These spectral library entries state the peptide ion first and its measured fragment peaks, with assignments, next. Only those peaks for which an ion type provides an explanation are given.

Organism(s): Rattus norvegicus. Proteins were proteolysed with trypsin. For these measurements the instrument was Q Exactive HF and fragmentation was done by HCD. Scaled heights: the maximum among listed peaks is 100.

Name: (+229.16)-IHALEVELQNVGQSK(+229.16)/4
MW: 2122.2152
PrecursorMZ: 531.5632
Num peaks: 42
101.071 18 Imm-Q
102.055 6 Imm-E
110.072 8 Imm-H
186.088 6 internal GQ
186.124 5 internal NV-CO
214.118 3 internal NV
215.139 3 internal LE-CO
225.124 3 internal LE-H2O
229.118 5 internal EV
230.170 14 intact tag
240.661 5 b2++
242.151 6 internal LQ
243.108 7 internal QN
243.134 3 internal LE
276.179 7 b3++
287.181 6 y3-H2O++
287.676 3 y3-NH3++
332.721 5 b4++
343.255 4 b1+
356.193 3 internal LQN
376.276 37 y1+
397.242 42 b5++
446.777 26 b6++
463.308 57 y2+
480.313 8 b2+
511.298 100 b7++
533.344 14 b3-H2O+
551.351 11 b3+
567.840 23 b8++
574.344 6 y3-NH3+
591.368 20 y3+
630.379 6 y4-H2O+
631.367 12 y4-NH3+
631.870 13 b9++
648.389 77 y4+
664.436 7 b4+
680.382 4 b10-NH3++
688.892 7 b10++
793.478 17 b5+
892.550 10 b6+
1021.590 15 b7+
1134.682 7 b8+
Estimated confidence: 99%

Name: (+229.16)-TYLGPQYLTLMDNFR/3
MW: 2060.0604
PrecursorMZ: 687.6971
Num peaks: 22
120.081 23 Imm-F
136.076 100 Imm-Y
175.119 14 y1+
187.145 8 internal LT-CO
197.129 8 internal LT-H2O
215.139 7 internal LT
226.119 26 internal PQ
230.170 15 intact tag
283.141 10 internal GPQ
436.231 22 y3+
494.282 14 b2+
551.257 16 y4+
607.365 33 b3+
664.389 71 b4+
682.303 27 y5+
795.381 26 y6+
861.509 10 a6+
889.499 57 b6+
896.435 53 y7+
1009.514 15 y8+
1052.558 15 b7+
1172.581 11 y9+
Estimated confidence: 99%

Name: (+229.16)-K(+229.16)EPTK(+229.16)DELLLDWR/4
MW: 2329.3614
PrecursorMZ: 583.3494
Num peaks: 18
159.092 6 Imm-W
175.119 8 y1+
230.171 12 intact tag
294.218 2 b1++
344.172 4 y2-NH3+
358.739 13 b2++
361.198 100 y2+
462.957 11 b6+++
505.969 5 b7+++
543.666 6 b8+++
581.359 7 b9+++
657.398 59 b11+++
758.454 3 b7++
807.964 5 y11++
815.000 2 b8++
815.488 2 y6+
871.533 2 b9++
944.513 3 y7+
Estimated confidence: 99%